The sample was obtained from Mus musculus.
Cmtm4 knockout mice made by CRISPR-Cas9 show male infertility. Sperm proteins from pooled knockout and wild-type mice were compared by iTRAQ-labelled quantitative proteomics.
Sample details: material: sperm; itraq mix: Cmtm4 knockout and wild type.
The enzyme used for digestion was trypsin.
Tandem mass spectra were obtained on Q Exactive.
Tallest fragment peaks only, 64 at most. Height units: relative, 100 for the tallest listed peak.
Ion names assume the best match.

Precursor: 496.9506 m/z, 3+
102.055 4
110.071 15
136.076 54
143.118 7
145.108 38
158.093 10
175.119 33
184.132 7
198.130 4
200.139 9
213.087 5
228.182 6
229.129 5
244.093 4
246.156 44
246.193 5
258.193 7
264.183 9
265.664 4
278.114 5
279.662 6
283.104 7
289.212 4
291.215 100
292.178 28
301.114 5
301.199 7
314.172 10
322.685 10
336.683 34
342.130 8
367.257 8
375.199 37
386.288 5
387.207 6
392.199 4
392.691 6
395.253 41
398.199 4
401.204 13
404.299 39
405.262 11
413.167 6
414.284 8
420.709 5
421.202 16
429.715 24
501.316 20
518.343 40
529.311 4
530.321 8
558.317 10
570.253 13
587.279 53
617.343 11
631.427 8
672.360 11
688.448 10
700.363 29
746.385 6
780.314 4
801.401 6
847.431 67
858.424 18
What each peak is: 102.055 immonium E, 110.071 immonium H, 136.076 immonium Y, 145.108 cleaved tag, 198.130 b2(2+), 244.093 internal NE, 258.193 b1, 278.114 internal YN, 279.662 b3(2+), 283.104 internal NEG-H2O, 291.215 y1, 301.114 internal NEG, 336.683 b4(2+), 367.257 a2, 386.288 y2-H2O, 392.199 b5-H2O(2+), 392.691 b5-NH3(2+), 395.253 b2, 401.204 b5(2+), 404.299 y2, 420.709 b6-H2O(2+), 421.202 b6-NH3(2+), 429.715 b6(2+), 501.316 y3-NH3, 518.343 y3, 530.321 a3, 558.317 b3, 631.427 y4, 672.360 b4, 688.448 y5, 801.401 b5, 858.424 b6
Assignment: [+144.1021]-LHYNEGLNIK[+144.1021] - confident
Mods: an iTRAQ 4-plex tag on the N-terminus and an iTRAQ 4-plex tag on K10 | Molecular formula: C62[13C]6H109N17[15N]2O18 | Calculated mass: 1487.8340 Da | Intensity explained: 55% | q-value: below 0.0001 | Neutral mass: 1487.830 Da | Residues the ladder does not order: none